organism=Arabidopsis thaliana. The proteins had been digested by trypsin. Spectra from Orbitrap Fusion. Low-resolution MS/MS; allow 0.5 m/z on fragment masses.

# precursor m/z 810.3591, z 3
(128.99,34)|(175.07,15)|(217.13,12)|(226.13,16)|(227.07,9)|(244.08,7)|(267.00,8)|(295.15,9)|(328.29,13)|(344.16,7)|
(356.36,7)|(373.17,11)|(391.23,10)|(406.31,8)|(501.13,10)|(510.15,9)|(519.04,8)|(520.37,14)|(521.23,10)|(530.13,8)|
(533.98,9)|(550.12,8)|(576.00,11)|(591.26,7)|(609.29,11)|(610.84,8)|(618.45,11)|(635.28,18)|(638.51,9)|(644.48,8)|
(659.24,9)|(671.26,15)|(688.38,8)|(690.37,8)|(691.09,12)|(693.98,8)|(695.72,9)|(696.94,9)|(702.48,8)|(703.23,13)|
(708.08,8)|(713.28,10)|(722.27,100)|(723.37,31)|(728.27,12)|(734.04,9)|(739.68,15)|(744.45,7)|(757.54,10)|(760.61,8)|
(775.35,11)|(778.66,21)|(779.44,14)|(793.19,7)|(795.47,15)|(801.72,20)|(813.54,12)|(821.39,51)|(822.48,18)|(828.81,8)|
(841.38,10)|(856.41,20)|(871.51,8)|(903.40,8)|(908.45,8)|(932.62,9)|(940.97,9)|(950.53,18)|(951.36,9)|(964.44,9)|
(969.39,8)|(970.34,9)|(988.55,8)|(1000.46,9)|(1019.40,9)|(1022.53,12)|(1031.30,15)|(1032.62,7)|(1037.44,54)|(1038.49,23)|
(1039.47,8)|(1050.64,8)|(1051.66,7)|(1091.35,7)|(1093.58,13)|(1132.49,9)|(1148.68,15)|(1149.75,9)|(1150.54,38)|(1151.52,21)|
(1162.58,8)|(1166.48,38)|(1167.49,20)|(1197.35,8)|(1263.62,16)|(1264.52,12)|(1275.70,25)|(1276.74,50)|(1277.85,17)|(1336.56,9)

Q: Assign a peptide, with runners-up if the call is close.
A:
1. FFKPEEEGEGIESEVSDETDR | high

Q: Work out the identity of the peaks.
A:
722.27  y6
1037.44  y9
821.39  y7
1150.54  b10
1166.48  y10
723.37  y6 iso1
1038.49  y9 iso1
1151.52  b10 iso1
1167.49  y10 iso1
822.48  y7 iso1
635.28  y5
950.53  y8
1263.62  b11
175.07  y1
520.37  b4 or y4
1093.58  b9
1264.52  b11 iso1
373.17  y3-H2O
576.00  b10++
391.23  y3
1336.56  y12
1019.40  y9-H2O
951.36  y8 iso1
295.15  b2
696.94  b12++
1132.49  b10-H2O or y20-H2O++
964.44  b8
406.31  b3-NH3